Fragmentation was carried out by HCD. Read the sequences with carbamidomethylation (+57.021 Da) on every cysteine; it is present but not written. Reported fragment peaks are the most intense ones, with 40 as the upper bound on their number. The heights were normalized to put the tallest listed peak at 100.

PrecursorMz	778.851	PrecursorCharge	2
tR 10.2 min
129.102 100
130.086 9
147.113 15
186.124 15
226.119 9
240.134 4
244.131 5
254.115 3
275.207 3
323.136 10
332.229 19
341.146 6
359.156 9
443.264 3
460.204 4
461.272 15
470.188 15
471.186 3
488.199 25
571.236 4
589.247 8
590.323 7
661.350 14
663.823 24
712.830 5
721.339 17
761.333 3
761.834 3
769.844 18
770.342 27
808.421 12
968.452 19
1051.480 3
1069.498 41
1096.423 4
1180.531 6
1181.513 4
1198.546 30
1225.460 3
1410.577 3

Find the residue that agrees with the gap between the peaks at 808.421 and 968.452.
Delta = 160.031; match: cysteine (C) with carbamidomethylation (residue mass 160.031).

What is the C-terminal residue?
Lysine, i.e. K.

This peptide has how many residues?
Residue count: 13.

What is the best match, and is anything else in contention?
DDKETCFAEEGKK
Confidence: 0.99

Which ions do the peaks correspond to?
129.102 → y1-H2O
130.086 → y1-NH3
147.113 → y1
186.124 → internal GK
244.131 → internal DK
275.207 → y2
332.229 → y3
341.146 → b3-H2O
359.156 → b3
443.264 → y4-H2O
460.204 → a4
461.272 → y4
470.188 → b4-H2O
488.199 → b4
571.236 → b5-H2O
589.247 → b5
661.350 → y6
663.823 → y11++
712.830 → y12-NH3++
721.339 → y12++
769.844 → precursor-H2O++
770.342 → precursor-NH3++
808.421 → y7
968.452 → y8
1051.480 → y9-H2O
1069.498 → y9
1096.423 → b9
1180.531 → y10-H2O
1181.513 → y10-NH3
1198.546 → y10
1225.460 → b10
1410.577 → b12

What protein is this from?
Albumin (ALB, P02768), residues 586 to 598.

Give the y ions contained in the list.
y1, y2, y3, y4, y6, y7, y8, y9, y10, y11 and y12.

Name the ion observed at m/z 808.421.
At m/z 808.421: y7, corresponding to the last 7 residues (FAEEGKK), charge 1+.

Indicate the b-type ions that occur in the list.
b3, b4, b5, b9, b10 and b12.